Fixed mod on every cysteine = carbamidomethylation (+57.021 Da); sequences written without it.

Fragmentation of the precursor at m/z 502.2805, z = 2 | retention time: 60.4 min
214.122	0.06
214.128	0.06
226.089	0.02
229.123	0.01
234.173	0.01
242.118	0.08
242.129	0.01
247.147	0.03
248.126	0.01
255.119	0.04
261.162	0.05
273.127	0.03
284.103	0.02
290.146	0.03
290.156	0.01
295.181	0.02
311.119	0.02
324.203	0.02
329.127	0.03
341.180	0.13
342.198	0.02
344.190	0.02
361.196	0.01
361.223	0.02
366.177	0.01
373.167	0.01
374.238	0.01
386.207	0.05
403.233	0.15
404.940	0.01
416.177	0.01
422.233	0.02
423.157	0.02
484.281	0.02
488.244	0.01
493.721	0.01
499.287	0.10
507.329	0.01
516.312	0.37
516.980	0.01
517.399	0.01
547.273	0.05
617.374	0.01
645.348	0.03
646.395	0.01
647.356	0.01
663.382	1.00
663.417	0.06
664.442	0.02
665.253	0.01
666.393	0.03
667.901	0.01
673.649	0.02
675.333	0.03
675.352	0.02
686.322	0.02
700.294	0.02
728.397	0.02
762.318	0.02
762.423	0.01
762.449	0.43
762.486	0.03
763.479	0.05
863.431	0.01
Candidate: (+27.99)-NVVFIIDR 85%
Molecular formula: C46H74N12O13 | Monoisotopic mass: 1002.5498 Da | Share of listed intensity explained: 65% | Backbone bonds with an ion: 5 of 7 | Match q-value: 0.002
Ion assignments: 663.382 y5 | 762.449 y6 | 516.312 y4 | 403.233 y3 | 341.180 b3 | 499.287 y4-NH3 | 261.162 int(FI) | 386.207 y3-NH3 | 290.146 y2 | 488.244 b4

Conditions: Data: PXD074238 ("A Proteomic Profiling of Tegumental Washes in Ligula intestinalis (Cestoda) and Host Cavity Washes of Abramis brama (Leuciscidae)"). Experimental condition: extract: PBS wash with protease inhibitors. Protease: trypsin. Analysis was carried out on timsTOF Pro.